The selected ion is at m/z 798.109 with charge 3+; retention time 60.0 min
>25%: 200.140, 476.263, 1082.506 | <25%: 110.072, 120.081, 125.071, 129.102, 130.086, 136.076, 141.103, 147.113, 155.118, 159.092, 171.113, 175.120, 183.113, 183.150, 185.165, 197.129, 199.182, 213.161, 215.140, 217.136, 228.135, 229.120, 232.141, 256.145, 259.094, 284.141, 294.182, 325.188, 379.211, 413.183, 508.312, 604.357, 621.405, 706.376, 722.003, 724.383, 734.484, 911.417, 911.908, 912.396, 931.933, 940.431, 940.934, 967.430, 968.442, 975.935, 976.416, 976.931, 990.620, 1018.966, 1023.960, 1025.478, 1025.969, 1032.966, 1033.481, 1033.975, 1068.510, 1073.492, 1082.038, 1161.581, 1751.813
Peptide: ILMHTQPPDAGLQQQILTIFK 90%
PTMs: none
Chemical formula: C109H178N28O30S
Theoretical neutral mass: 2391.2984 Da
Intensity explained: 17%
Backbone bonds with an ion: 7 of 20
Protein: AP-2 complex subunit alpha (CFC21_069414, A0A9R1KQQ1)
Position in protein: 539-559
Protein's organism: Triticum aestivum
Observed mass: 2391.305 Da
Order not shown by the fragments: I1-Q6, P7-G11, L12-Q15, T18-I19
Labelled peaks: 147.113 (y1 +K) | 294.182 (y2 +F) | 508.312 (y4 +TI) | 621.405 (y5 +L) | 734.484 (y6 +I) | 724.383 (b6) | 1161.581 (b11) | 129.102 (y1-H2O) | 130.086 (y1-NH3) | 706.376 (b6-H2O) | 199.182 (a2) | 110.072 (Imm-H) | 120.081 (Imm-F)

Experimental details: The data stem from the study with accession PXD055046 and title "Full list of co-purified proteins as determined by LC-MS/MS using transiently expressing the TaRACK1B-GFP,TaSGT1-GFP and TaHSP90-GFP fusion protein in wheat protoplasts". The analysed material came from Triticum aestivum. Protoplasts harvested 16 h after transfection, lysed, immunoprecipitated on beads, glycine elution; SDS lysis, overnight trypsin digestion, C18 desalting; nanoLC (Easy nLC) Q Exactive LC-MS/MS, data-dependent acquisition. Recorded for this sample: material: protoplasts; genotype: transient expression of TaSGT1-GFP; treatment: bait TaSGT1-GFP; time: 16 h after transfection; extract: immunoprecipitation eluate. For digestion, trypsin was used. Note that fragmentation was by HCD.